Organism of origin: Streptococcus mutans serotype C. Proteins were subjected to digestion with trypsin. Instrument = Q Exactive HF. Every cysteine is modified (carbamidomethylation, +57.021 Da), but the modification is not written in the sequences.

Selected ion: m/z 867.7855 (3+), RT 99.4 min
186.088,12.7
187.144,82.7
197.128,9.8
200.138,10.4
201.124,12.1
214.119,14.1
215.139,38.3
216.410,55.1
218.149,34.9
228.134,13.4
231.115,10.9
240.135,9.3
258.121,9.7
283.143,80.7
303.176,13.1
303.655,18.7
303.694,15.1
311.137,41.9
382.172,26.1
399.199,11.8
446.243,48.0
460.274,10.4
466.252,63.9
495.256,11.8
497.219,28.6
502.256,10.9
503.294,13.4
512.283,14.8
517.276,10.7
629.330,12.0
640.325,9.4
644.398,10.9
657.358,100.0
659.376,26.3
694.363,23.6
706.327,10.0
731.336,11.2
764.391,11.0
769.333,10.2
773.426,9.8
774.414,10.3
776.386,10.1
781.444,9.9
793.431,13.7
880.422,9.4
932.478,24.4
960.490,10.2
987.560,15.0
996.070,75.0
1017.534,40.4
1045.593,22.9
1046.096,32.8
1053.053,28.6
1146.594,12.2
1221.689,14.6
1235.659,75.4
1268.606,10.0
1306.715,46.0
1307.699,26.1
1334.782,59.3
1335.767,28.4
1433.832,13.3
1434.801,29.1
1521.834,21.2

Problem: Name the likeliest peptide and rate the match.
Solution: YFWAGIGDGISKAPEVEHAILEAK
How sure: 0.99

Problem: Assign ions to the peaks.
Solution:
y2	218.149
y4	460.274
y6	644.398
y7	781.444
y11	1235.659
y12	1306.715
y13	1434.801
y14	1521.834
y18++	932.478
y20++	1017.534
y21++	1053.053
b2	311.137
b3	497.219
y2-H2O	200.138
y2-NH3	201.124
a2	283.143
internal GIG	228.134

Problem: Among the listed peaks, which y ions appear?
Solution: y2, y4, y6, y7, y11, y12, y13, y14, y18, y20 and y21.

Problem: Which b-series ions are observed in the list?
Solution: b2 and b3.

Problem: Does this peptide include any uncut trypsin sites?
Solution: No cut occurred after K12, so the count is 1.

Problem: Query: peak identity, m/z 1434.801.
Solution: That's y13 at m/z 1434.801, in other words the last 13 residues (KAPEVEHAILEAK), charge 1+.